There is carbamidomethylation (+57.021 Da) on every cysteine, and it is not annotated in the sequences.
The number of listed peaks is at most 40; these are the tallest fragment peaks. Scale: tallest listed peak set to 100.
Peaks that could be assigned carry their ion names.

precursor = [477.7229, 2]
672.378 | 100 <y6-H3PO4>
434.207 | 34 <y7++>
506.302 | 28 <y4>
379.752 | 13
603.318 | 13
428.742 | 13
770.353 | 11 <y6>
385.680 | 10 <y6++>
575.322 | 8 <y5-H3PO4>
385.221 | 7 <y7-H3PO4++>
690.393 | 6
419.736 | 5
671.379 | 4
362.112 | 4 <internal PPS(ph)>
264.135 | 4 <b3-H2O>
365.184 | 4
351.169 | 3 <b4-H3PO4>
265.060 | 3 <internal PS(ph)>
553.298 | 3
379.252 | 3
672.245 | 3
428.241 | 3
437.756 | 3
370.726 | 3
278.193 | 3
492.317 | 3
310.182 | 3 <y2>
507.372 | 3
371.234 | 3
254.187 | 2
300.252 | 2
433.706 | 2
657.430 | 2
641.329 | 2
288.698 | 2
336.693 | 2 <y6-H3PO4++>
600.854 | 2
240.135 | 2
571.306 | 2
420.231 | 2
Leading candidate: SPPS(ph)PVER(+6) [good]
PTMs: phosphorylation on S4 and a heavy SILAC label on R8; Chemical formula: C31[13C]6H62N11O16P; Calculated mass: 953.4315 Da; Bonds covered: 4 of 7; Source protein: A-kinase anchor protein 12 (AKAP12, Q02952); Taxon: Homo sapiens; Neutral mass: 953.431 Da

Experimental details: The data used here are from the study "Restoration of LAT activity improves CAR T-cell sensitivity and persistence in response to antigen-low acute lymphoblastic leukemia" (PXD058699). The sample under study is from Homo sapiens. Sample details: strain: Jurkat (CD22BBz CAR clone) co-incubated with NALM6; material: cells; time: 15 min co-incubation; extract: phosphopeptides (TiO2 and Fe-NTA enrichment); fraction: high pH fraction 5. Protease for the digest: trypsin. Spectra were recorded on Q Exactive HF-X using HCD fragmentation.